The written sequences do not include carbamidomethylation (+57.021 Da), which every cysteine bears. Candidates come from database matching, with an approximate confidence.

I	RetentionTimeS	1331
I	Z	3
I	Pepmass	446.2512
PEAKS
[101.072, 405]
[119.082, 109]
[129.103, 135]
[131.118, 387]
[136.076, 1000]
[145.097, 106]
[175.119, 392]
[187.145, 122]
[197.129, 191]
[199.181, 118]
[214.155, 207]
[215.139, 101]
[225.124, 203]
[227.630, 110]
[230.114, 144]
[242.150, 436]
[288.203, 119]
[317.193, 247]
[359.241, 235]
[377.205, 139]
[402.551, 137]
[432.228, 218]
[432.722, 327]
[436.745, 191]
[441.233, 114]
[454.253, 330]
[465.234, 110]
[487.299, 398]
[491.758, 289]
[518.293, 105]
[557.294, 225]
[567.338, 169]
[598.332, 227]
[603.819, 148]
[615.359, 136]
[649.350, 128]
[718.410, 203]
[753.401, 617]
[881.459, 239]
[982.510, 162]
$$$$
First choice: IQLTQGEIHAAR (confidence 0.99)
PTMs: none | Elemental formula: C57H97N19O18 | Calculated mass: 1335.7259 Da | Precursor mass error: +4.4 ppm | Cleavages seen: 8 of 11 | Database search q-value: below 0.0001 | Source protein: Protoheme IX biogenesis protein HemY (hemY, A0A6L9JJ19) | Species: Photorhabdus laumondii | Residues the ladder does not order: I1-Q2, G6-E7
Fragment matches: y7 753.40; b2 242.15; immonium Q 101.07; y1 175.12; y4 454.25; y8-NH3 2+ 432.72; y9 2+ 491.76; y3 317.19; y8 881.46; y8-H2O 2+ 432.23; a2 214.16; b2-NH3 225.12; LT-H2O internal 197.13; y5 567.34; y9 982.51; y11-NH3 2+ 603.82; TQ internal 230.11; y7 2+ 377.21; LT-CO internal 187.15; y8 2+ 441.23; y4 2+ 227.63; LT internal 215.14

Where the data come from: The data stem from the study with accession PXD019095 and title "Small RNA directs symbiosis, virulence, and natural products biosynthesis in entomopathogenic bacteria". The sample comes from Photorhabdus laumondii. Digestion of the proteins employed trypsin. Spectrometer: Q Exactive.